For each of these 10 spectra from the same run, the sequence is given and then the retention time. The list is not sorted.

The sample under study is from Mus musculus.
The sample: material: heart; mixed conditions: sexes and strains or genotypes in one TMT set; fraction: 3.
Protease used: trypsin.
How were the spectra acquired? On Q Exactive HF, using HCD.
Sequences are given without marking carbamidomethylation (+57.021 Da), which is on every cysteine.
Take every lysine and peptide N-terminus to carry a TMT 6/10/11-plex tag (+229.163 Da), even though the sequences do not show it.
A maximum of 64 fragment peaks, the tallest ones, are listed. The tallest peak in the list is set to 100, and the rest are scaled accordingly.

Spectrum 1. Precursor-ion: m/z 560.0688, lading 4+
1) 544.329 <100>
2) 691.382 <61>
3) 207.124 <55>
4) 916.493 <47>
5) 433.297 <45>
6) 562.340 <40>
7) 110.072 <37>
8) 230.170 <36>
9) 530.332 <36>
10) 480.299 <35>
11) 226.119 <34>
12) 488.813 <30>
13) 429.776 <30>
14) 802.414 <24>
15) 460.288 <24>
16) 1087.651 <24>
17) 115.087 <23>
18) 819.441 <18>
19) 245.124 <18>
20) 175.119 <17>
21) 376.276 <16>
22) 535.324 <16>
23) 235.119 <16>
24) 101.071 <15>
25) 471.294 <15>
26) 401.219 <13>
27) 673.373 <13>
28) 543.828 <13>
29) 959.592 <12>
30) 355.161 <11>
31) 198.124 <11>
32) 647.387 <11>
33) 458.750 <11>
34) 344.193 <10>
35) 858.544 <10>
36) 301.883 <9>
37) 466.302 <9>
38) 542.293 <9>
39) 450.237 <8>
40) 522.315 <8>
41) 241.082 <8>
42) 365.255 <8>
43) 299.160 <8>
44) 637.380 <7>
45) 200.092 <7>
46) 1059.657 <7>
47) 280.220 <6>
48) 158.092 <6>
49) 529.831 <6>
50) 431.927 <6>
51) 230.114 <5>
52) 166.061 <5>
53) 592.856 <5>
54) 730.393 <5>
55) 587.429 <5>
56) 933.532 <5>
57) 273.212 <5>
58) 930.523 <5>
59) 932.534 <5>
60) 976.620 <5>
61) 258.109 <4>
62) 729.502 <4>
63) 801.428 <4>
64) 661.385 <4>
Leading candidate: KAAETQPHPQEEGK (0.99)
Peak identities: imm Q (101.07); imm H (110.07); int. QP-CO (198.12); int. PH-CO (207.12); int. QP (226.12); int. TQ (230.11); whole tag (230.17); int. PH (235.12); int. QE (258.11); int. PQE (355.16); b3^2+ (365.26); y1 (376.28); y5-H2O^2+ (401.22); b4^2+ (429.78); y2 (433.30); y6-NH3^2+ (450.24); y6^2+ (458.75); b5-H2O^2+ (471.29); b5^2+ (480.30); b6-H2O^2+ (535.32); b6^2+ (544.33); y3 (562.34); b1 (587.43); b7^2+ (592.86); b8^2+ (661.39); y4-H2O (673.37); y4 (691.38); b3 (729.50); y5-H2O (801.43); y5-NH3 (802.41); y5 (819.44); b4 (858.54); y6 (916.49); b5 (959.59); a6 (1059.66); b6 (1087.65)
Eluted at 37.4 min

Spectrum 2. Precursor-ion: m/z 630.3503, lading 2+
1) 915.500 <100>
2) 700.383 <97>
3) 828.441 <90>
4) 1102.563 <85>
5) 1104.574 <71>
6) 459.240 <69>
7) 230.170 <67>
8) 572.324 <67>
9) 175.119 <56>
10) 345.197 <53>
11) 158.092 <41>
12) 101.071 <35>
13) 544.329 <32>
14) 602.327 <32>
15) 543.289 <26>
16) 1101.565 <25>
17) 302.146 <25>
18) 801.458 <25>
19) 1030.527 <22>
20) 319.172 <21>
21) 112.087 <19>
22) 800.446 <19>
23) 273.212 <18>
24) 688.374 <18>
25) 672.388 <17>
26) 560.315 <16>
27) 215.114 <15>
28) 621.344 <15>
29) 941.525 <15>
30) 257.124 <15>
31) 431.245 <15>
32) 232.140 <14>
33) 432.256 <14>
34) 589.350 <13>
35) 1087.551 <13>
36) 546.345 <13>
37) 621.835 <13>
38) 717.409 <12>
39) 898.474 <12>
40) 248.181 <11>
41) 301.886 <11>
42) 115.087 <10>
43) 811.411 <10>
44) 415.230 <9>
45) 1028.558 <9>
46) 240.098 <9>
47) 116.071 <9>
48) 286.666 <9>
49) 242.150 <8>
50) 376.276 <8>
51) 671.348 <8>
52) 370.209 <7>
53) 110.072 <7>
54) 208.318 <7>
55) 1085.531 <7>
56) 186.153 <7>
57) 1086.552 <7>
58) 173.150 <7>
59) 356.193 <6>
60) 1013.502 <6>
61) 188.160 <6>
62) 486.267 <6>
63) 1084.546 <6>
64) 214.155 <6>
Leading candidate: DNLQQISGR (0.99)
Peak identities: imm Q (101.07); imm R-NH3 (112.09); y1-NH3 (158.09); y1 (175.12); int. LQ-CO (214.16); y2-NH3 (215.11); whole tag (230.17); y2 (232.14); int. LQ (242.15); int. QQ (257.12); y3-NH3 (302.15); y3 (319.17); b1 (345.20); int. NLQ (356.19); int. LQQ (370.21); y4-NH3 (415.23); a2 (431.25); y4 (432.26); b2 (459.24); y5-NH3 (543.29); a3 (544.33); y5 (560.32); b3 (572.32); parent-H2O^2+ (621.34); parent-NH3^2+ (621.84); y6-NH3 (671.35); a4 (672.39); y6 (688.37); b4 (700.38); a5 (800.45); y7 (801.46); b5-NH3 (811.41); b5 (828.44); y8-NH3 (898.47); y8 (915.50); b6 (941.53); b7 (1028.56)
Eluted at 55.4 min

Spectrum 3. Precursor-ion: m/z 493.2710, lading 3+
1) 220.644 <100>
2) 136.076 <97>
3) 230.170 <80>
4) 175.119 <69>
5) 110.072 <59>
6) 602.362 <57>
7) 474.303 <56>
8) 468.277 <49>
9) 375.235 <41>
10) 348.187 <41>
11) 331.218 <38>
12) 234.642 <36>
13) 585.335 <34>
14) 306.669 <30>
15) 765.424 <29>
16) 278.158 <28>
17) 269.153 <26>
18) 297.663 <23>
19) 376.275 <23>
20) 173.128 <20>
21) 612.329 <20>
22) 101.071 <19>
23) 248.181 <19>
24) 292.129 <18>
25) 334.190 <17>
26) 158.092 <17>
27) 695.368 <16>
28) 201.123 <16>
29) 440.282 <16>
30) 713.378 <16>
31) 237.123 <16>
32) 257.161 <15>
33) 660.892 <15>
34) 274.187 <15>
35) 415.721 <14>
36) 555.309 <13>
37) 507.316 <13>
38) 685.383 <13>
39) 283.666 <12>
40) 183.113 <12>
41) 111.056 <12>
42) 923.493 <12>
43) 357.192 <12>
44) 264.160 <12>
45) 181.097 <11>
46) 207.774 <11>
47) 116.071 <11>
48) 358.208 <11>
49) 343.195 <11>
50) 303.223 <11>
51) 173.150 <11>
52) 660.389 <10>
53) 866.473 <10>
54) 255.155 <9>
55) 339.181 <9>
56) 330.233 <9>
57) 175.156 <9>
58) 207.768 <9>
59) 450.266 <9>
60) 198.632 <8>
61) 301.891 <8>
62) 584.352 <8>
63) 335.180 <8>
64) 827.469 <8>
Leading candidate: THSGTYQVTVR (0.99)
Peak identities: imm Q (101.07); imm H (110.07); imm Y (136.08); y1-NH3 (158.09); int. VT-CO (173.13); y1 (175.12); int. VT-H2O (183.11); int. VT (201.12); whole tag (230.17); b2^2+ (234.64); y2-NH3 (257.16); b3-H2O^2+ (269.15); y2 (274.19); b3^2+ (278.16); int. YQ (292.13); b4-H2O^2+ (297.66); a1 (303.22); b4^2+ (306.67); b1 (331.22); b5-H2O^2+ (348.19); b5^2+ (357.19); y3-NH3 (358.21); y3 (375.24); a2 (440.28); b2-H2O (450.27); b2 (468.28); y4 (474.30); b3 (555.31); y5-H2O (584.35); y5-NH3 (585.34); y5 (602.36); b4 (612.33); a5 (685.38); b5-H2O (695.37); b5 (713.38); y6 (765.42); y7 (866.47); y8 (923.49)
Eluted at 37.9 min

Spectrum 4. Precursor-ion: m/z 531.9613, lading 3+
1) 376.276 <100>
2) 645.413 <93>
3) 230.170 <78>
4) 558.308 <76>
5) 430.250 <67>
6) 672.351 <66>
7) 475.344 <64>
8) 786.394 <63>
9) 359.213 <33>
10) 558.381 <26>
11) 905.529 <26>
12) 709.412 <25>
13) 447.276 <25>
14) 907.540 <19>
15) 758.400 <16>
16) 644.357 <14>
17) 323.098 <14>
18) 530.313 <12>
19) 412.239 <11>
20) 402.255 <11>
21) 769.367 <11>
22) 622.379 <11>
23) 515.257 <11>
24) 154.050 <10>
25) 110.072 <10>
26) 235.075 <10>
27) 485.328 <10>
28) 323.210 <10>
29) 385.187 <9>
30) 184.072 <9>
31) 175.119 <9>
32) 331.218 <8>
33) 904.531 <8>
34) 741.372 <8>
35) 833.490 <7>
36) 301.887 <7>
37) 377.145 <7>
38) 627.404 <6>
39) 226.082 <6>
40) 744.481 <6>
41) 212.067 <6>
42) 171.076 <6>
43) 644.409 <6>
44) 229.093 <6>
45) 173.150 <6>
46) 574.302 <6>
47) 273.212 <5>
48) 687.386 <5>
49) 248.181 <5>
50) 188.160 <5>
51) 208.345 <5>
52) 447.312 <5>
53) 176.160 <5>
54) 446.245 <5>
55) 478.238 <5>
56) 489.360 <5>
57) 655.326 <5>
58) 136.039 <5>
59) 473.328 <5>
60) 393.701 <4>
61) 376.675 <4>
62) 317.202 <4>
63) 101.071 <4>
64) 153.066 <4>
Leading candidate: EAQNNVSM[Oxidation]VK (0.99)
Peak identities: imm Q (101.07); int. NN (229.09); whole tag (230.17); int. SM[Oxidation] (235.08); a1 (331.22); b1 (359.21); y1 (376.28); a2 (402.26); b2-H2O (412.24); b2 (430.25); y2 (475.34); a3 (530.31); b3 (558.31); y3-CH4SO (558.38); y8-NH3^2+ (574.30); y3 (622.38); a4 (644.36); y4-CH4SO (645.41); b4-NH3 (655.33); b4 (672.35); y4 (709.41); y5-CH4SO (744.48); a5 (758.40); b5-NH3 (769.37); b5 (786.39)
Eluted at 49.3 min

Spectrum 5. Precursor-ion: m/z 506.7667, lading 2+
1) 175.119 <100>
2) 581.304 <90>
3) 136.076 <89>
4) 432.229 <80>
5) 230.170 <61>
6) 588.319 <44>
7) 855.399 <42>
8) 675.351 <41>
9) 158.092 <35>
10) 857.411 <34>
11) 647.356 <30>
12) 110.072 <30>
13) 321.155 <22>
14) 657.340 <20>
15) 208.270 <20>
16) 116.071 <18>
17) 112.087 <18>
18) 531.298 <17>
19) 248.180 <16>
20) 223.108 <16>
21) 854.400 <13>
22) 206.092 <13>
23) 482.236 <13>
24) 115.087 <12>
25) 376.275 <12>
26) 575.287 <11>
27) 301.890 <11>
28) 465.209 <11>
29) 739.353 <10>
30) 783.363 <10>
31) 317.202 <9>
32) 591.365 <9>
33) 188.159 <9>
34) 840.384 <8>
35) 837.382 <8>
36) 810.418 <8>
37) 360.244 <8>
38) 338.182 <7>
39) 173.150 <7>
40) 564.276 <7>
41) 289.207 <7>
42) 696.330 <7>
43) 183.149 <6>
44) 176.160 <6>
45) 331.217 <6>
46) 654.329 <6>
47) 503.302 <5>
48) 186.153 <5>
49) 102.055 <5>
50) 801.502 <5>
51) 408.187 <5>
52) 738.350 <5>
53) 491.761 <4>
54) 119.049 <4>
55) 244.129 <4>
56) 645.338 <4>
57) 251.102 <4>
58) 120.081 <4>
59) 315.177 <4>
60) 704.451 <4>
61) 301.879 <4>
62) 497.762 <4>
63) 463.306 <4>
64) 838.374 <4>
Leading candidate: SDVGSYR (0.99)
Peak identities: imm R-NH3 (112.09); imm Y (136.08); y1-NH3 (158.09); y1 (175.12); int. SY-CO (223.11); whole tag (230.17); int. VGS (244.13); int. SY (251.10); a1 (289.21); b1 (317.20); y2-NH3 (321.16); y2 (338.18); y3-NH3 (408.19); b2 (432.23); y4-NH3 (465.21); y4 (482.24); parent-H2O^2+ (497.76); a3 (503.30); b3 (531.30); y5-NH3 (564.28); y5 (581.30); b4 (588.32); a5 (647.36); b5-H2O (657.34); b5 (675.35); y6 (696.33)
Eluted at 37.7 min

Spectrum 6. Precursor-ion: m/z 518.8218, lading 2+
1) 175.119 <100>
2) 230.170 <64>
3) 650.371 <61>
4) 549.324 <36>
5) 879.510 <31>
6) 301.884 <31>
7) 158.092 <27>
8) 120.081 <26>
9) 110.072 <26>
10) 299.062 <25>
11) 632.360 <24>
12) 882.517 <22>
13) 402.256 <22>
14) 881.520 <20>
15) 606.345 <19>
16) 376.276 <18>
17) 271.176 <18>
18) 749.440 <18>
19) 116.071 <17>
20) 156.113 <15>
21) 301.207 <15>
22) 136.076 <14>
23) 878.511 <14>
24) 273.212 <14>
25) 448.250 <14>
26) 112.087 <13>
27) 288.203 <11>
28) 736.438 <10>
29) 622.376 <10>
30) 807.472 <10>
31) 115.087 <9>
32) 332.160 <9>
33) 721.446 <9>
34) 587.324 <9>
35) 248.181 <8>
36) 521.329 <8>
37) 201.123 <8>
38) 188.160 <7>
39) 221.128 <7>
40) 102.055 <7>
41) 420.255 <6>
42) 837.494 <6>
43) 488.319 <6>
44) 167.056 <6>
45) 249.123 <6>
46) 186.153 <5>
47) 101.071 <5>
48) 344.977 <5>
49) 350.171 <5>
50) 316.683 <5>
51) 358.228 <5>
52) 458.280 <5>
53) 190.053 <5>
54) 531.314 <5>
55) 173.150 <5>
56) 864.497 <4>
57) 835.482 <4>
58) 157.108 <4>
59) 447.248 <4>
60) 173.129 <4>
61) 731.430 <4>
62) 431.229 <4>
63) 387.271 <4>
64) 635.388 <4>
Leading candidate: ATFTVLR (0.99)
Peak identities: imm R-NH3 (112.09); imm F (120.08); y1-H2O (157.11); y1-NH3 (158.09); int. TV-CO (173.13); y1 (175.12); int. TV (201.12); int. TF-CO (221.13); whole tag (230.17); int. TF (249.12); y2-NH3 (271.18); a1 (273.21); y2 (288.20); b1 (301.21); int. TFT-H2O (332.16); int. TFT (350.17); y3 (387.27); b2 (402.26); y4 (488.32); a3 (521.33); b3-H2O (531.31); b3 (549.32); a4 (622.38); b4-H2O (632.36); y5 (635.39); b4 (650.37); a5 (721.45); b5-H2O (731.43); y6 (736.44); b5 (749.44)
Eluted at 83.4 min

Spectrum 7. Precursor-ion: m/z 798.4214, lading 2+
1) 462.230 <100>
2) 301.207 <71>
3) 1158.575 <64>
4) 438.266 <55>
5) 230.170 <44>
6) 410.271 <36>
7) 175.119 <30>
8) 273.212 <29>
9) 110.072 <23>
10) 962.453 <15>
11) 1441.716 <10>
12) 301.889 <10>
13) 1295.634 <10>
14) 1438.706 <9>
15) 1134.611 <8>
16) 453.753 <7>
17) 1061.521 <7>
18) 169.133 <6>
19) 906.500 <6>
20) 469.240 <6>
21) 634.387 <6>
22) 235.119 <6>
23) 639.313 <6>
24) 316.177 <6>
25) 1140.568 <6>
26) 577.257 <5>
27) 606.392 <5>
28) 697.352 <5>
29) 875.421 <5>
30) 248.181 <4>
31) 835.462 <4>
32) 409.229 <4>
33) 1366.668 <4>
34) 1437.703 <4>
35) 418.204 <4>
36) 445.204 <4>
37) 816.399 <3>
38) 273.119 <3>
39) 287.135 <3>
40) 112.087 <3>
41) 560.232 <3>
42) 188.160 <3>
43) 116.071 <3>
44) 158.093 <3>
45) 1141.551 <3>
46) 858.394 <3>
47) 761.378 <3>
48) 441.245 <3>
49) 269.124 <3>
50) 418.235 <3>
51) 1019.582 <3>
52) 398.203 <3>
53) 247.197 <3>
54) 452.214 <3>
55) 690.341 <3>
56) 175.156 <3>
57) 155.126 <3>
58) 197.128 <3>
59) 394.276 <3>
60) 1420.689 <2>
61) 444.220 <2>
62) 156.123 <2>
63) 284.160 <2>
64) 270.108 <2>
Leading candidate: AHPVSNAIDGTER (0.99)
Peak identities: imm H (110.07); imm R-NH3 (112.09); y1-NH3 (158.09); int. PV-CO (169.13); y1 (175.12); int. PV (197.13); whole tag (230.17); int. HP (235.12); int. SNA (273.12); a1 (273.21); int. PVS (284.16); y2-NH3 (287.14); b1 (301.21); int. PVSN (398.20); b6-H2O^2+ (409.23); a2 (410.27); b6^2+ (418.24); b2 (438.27); y4-H2O (444.22); y4-NH3 (445.20); b7^2+ (453.75); y4 (462.23); int. PVSNA (469.24); y5-NH3 (560.23); y5 (577.26); a4 (606.39); b4 (634.39); y12-H2O^2+ (639.31); y6 (690.34); y7 (761.38); b6 (835.46); y8-NH3 (858.39); y8 (875.42); b7 (906.50); y9 (962.45); b8 (1019.58); y10 (1061.52); b9 (1134.61); y11-H2O (1140.57); y11-NH3 (1141.55); y11 (1158.58); y12 (1295.63)
Eluted at 39.7 min

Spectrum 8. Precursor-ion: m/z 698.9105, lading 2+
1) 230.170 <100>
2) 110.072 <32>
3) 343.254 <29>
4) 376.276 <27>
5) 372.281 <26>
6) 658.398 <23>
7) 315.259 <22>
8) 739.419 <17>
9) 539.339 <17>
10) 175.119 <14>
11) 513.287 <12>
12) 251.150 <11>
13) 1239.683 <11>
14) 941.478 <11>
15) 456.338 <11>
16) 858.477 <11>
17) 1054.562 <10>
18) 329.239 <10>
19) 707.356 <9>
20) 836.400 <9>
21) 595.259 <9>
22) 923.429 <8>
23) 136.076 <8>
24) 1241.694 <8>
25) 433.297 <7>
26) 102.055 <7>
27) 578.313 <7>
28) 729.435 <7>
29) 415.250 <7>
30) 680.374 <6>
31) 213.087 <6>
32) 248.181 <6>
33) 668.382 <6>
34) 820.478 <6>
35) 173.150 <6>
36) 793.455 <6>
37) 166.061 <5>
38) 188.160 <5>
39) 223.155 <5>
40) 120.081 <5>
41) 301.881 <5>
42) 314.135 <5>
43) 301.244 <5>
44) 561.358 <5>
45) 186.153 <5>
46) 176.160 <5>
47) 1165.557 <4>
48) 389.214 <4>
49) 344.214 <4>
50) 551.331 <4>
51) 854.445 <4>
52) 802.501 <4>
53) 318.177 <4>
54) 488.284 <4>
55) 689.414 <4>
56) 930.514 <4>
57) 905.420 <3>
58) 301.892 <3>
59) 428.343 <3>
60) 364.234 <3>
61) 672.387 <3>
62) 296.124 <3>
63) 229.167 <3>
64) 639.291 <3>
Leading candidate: IISDAEYK (0.99)
Peak identities: imm E (102.06); imm Y (136.08); whole tag (230.17); a1 (315.26); b1 (343.25); y1 (376.28); a2 (428.34); b2 (456.34); y2 (539.34); b4 (658.40); y3 (668.38); b5 (729.44); y4 (739.42); y5 (854.45); b6 (858.48); y6 (941.48); y7 (1054.56)
Eluted at 87.9 min

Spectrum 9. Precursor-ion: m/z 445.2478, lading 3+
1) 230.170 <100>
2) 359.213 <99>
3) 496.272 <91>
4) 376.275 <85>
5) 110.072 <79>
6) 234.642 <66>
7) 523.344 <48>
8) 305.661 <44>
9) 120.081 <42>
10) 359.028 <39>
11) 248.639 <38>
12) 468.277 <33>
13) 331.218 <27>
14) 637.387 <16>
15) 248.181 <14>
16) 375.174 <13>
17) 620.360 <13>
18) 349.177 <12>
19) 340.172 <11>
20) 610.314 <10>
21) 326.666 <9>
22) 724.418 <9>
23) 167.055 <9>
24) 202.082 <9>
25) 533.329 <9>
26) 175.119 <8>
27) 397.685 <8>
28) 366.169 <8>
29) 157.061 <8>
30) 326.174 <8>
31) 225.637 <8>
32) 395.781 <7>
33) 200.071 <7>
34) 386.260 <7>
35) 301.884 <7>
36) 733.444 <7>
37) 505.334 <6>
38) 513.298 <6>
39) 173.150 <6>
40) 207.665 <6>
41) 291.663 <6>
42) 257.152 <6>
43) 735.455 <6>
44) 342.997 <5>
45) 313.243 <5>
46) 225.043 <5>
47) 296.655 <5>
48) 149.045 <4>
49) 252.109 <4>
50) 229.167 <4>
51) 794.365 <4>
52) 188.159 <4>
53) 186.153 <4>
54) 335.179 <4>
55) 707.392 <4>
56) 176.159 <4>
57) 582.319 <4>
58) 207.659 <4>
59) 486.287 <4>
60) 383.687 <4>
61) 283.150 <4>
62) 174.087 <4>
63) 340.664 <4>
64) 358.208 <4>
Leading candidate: EHNSNFK (0.99)
Peak identities: imm H (110.07); imm F (120.08); int. NS-CO (174.09); int. NS (202.08); whole tag (230.17); b2^2+ (248.64); int. HN (252.11); b3-H2O^2+ (296.66); b3^2+ (305.66); a1 (331.22); b4-H2O^2+ (340.17); b4-NH3^2+ (340.66); b4^2+ (349.18); b1 (359.21); y1 (376.28); b5-NH3^2+ (397.69); a2 (468.28); b2 (496.27); y2-H2O (505.33); y2 (523.34); a3 (582.32); b3 (610.31); y3-NH3 (620.36); y3 (637.39); y4-NH3 (707.39); y4 (724.42); b5-NH3 (794.37)
Eluted at 32.9 min

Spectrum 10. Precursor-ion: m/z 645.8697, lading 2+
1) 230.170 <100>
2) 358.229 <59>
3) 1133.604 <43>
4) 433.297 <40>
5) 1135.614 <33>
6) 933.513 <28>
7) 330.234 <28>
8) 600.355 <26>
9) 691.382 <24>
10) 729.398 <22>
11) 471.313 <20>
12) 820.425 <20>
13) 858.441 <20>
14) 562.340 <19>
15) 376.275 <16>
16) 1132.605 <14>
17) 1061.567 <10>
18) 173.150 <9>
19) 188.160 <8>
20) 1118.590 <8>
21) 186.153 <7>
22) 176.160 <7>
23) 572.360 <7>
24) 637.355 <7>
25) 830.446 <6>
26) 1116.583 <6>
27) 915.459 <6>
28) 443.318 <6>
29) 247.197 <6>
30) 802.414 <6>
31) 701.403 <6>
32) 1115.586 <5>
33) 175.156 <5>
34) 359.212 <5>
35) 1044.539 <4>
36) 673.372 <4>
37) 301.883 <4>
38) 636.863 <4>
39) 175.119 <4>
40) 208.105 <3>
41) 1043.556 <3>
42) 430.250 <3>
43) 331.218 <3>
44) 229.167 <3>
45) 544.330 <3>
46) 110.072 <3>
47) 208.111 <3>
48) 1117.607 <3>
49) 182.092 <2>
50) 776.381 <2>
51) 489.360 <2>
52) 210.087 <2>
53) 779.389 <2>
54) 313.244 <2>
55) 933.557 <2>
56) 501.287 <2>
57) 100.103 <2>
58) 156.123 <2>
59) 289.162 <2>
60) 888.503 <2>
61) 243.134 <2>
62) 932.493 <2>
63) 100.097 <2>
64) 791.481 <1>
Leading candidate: QLEEEGK (0.99)
Peak identities: whole tag (230.17); int. LE (243.13); a1 (330.23); b1 (358.23); y1 (376.28); y2 (433.30); a2 (443.32); b2 (471.31); y3-H2O (544.33); y3 (562.34); a3 (572.36); b3 (600.36); parent-H2O^2+ (636.86); parent-NH3^2+ (637.36); y4-H2O (673.37); y4 (691.38); a4 (701.40); b4 (729.40); y5-H2O (802.41); y5 (820.43); a5 (830.45); b5 (858.44); b6 (915.46); y6 (933.51)
Eluted at 52.0 min